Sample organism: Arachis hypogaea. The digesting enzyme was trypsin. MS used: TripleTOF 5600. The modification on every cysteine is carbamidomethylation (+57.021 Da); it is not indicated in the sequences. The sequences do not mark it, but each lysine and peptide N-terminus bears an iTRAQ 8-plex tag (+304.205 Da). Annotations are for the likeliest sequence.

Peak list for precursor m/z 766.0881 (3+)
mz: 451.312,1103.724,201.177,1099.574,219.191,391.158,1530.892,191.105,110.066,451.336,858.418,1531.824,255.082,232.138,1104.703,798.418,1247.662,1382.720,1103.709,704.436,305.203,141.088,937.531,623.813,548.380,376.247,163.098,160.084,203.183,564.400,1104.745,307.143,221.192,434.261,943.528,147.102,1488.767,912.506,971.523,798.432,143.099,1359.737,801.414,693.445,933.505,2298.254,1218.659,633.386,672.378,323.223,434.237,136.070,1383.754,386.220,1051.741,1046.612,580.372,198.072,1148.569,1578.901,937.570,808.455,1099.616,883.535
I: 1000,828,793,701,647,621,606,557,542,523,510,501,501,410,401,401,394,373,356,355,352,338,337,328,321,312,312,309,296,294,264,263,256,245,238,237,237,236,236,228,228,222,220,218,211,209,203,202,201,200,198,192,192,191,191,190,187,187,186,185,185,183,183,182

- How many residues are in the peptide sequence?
  14 residues in total.

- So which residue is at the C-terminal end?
  K = lysine.

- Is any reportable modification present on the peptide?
  No reportable modification.

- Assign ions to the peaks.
  434.261 -> b1, 451.312 -> y1, 564.400 -> y2, 623.813 -> b8²⁺, 693.445 -> y3, 801.414 -> b4, 858.418 -> b5, 937.531 -> y5, 971.523 -> b6, 1099.574 -> b7, 1359.737 -> b9, 1488.767 -> b10

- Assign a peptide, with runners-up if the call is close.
  - ETHEGLQFLEDELK: 99%

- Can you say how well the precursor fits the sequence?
  By calculation the m/z is 766.0809, which means an error of +9.4 ppm.